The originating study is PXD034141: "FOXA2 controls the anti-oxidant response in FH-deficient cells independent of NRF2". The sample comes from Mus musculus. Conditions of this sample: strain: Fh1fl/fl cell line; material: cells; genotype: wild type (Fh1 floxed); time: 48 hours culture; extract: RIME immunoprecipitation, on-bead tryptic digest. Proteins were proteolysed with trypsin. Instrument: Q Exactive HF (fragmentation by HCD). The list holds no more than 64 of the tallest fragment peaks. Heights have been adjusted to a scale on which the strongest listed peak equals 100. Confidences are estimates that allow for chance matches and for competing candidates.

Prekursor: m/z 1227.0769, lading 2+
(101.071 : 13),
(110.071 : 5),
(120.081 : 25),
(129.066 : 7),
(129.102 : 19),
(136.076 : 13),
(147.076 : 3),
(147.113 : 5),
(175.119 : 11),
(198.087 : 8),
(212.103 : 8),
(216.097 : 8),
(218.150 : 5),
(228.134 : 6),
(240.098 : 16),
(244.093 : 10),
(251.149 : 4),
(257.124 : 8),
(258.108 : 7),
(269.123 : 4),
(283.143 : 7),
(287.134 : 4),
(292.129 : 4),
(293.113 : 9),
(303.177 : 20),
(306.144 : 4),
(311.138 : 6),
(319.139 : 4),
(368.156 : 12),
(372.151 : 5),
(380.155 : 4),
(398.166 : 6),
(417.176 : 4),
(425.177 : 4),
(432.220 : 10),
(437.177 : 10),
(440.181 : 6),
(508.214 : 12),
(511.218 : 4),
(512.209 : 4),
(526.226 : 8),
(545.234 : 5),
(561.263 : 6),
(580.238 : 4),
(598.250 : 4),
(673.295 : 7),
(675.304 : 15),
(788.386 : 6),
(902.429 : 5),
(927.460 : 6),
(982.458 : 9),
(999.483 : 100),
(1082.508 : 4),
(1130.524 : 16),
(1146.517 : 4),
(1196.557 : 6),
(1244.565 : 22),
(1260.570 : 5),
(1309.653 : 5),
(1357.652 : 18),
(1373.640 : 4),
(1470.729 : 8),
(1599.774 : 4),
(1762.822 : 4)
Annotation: nothing assigned
Candidate: no reliable match
Neutral mass: 2452.139 Da